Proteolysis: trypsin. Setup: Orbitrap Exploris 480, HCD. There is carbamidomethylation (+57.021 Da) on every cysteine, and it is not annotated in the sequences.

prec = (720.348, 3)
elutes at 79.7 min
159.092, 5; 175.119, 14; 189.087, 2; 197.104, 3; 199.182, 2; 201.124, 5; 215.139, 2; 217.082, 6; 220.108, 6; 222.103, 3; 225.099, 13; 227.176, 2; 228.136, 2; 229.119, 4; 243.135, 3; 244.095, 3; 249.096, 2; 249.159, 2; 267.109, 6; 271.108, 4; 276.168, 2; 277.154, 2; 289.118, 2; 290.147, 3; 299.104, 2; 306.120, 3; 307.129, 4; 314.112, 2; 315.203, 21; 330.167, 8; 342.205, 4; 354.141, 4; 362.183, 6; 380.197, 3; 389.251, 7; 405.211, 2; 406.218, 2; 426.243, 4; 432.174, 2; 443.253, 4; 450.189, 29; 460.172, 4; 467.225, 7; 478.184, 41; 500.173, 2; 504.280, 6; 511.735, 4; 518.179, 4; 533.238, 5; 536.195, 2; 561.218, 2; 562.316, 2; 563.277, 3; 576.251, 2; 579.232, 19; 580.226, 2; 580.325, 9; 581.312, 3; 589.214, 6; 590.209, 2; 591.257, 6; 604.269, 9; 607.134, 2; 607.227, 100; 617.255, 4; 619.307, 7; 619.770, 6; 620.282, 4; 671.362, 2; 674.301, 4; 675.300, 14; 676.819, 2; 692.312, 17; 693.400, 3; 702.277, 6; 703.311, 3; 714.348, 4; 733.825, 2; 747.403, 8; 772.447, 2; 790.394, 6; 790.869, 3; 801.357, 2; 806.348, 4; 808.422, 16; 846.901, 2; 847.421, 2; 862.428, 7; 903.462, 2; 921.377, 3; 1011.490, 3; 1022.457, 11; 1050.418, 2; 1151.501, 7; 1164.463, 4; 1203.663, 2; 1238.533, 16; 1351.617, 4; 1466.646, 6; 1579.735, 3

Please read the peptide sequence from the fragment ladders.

The precursor ion (m/z 720.348, charge 3+) has a neutral mass of 2158.022 Da.

Beginning at water plus a proton (19.018), read the y ions from the C-terminus:
y1 175.119: +156.101 = R
y2 276.168: +101.049 = T
y3 389.251: +113.083 = L/I
y4 504.280: +115.029 = D
y5 619.307: +115.027 = D
y6 747.403: +128.096 = K
y7 862.428: +115.025 = D
y8 1022.457: +160.029 = C(+57.02)
y9 1151.501: +129.044 = E
y10 1238.533: +87.032 = S
y11 1351.617: +113.084 = L/I
y12 1466.646: +115.029 = D
y13 1579.735: +113.089 = L/I
From: last y ion; to: whole peptide (MH+); difference: 579.29 = residues not identified by this step

b series (read from the N-terminus; start 1.007, a proton):
b2 225.099: +224.092 = a gap (could be H + S, in either order)
b3 354.141: +129.042 = E
b4 467.225: +113.084 = L/I
b6 693.400: +226.175 = a gap consistent with L/I + L/I
b7 808.422: +115.022 = D

Joining the ladders at b 467.225 and y 1579.735: 113.08 = L/I

Sequence with mass gaps: (224.092 Da)ELLLDLSECDKDDLTR. L is written for L/I.

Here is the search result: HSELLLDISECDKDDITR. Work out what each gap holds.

The gap of 224.092 is HS, calculated 224.091.
Calculated mass 2158.021 Da; observed 2158.022 Da.

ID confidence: 99%
Interpreted peaks:
808.422  b7
1238.533  y10
175.119  y1
225.099  b2
1022.457  y8
330.167  internal SEL
747.403  y6
389.251  y3
467.225  b4
619.307  y5
1151.501  y9
862.428  y7
504.280  y4
1466.646  y12
619.770  y10^2+
511.735  y8^2+
354.141  b3
1351.617  y11
714.348  p-H2O^3+
443.253  internal SELL
342.205  internal LLD
1011.490  y17^2+
197.104  a2
693.400  b6
1579.735  y13
276.168  y2
733.825  y12^2+
576.251  y9^2+